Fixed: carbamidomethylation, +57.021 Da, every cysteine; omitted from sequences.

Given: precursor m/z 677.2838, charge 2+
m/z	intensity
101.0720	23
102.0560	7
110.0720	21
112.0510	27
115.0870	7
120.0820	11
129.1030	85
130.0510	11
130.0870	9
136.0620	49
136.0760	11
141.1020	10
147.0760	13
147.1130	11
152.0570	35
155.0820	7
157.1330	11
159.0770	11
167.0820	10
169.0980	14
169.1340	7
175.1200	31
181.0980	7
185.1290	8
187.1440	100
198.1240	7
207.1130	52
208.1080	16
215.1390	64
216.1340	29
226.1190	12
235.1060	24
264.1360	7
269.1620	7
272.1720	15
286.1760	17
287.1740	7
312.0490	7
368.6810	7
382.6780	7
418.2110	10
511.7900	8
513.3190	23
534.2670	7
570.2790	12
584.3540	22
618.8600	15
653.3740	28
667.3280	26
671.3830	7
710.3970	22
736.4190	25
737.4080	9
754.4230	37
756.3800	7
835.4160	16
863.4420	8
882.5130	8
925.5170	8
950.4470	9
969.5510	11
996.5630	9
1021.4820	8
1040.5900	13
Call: SFADVS[Phospho]PGGSHGR (99%)
PTMs: phosphorylation on S6
Formula: C53H81N18O22P
Precursor mass error: +1.5 ppm
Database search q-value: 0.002
Species: Neurospora crassa
Precursor neutral mass: 1352.553 Da
Order taken from the database: S1-F2, A3-S6, G8-G12
Annotated peaks:
110.0720 Imm-H
120.0820 Imm-F
175.1200 y(1)
207.1130 a(2)
235.1060 b(2)
368.6810 y(8)-H3PO4++
418.2110 y(9)-H3PO4++
570.2790 y(6)
667.3280 y(7)
835.4160 y(9)-H3PO4
950.4470 y(10)-H3PO4
1021.4820 y(11)-H3PO4

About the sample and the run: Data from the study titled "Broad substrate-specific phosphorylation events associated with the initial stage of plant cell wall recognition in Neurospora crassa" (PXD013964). Organism of origin: Neurospora crassa. Peptides were produced with trypsin as the protease. Data were collected on Q Exactive.